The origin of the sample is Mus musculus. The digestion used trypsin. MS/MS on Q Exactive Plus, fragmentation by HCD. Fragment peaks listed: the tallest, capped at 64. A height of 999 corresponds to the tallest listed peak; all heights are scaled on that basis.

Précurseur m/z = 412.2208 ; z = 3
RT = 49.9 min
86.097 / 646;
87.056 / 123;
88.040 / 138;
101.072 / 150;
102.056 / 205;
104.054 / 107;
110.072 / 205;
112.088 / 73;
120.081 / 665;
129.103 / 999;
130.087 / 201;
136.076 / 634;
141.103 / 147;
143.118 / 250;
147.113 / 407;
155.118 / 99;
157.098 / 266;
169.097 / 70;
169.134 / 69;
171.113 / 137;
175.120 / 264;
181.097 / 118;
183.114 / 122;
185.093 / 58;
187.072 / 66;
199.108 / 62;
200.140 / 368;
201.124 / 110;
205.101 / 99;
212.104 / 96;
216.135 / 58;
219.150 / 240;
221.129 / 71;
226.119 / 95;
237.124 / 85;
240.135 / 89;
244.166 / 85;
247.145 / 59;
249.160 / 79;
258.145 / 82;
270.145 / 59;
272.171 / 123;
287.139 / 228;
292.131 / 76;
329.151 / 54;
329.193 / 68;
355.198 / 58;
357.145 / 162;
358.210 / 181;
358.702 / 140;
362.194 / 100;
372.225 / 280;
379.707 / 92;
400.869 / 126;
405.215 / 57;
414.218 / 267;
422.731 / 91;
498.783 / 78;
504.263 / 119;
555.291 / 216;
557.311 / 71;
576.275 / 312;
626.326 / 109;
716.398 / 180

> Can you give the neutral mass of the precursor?
It comes to 1233.641 Da, via (m/z − 1.00728) × 3.

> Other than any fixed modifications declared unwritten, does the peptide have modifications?
Modifications to report: none.

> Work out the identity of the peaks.
147.113	y1 +K
372.225	y3 +PQ
716.398	y6 +SEK
358.702	y6^2
422.731	y7^2 +Q
504.263	y8^2 +Y
129.103	y1-H2O
130.087	y1-NH3
258.145	y2-NH3
355.198	y3-NH3
414.218	y7-NH3^2
87.056	a1
200.140	a2
405.215	int LYQ
86.097	imm(L/I)
101.072	imm(Q)
102.056	imm(E)
136.076	imm(Y)

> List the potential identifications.
1) NLYQSEKPQK (0.99)

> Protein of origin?
Protein zwilch homolog (Zwilch, Q8R060), residues 519 to 528.

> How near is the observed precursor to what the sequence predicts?
Theoretical m/z 412.2191; mass error +4.2 ppm.

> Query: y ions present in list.
y1, y3, y6, y7 and y8.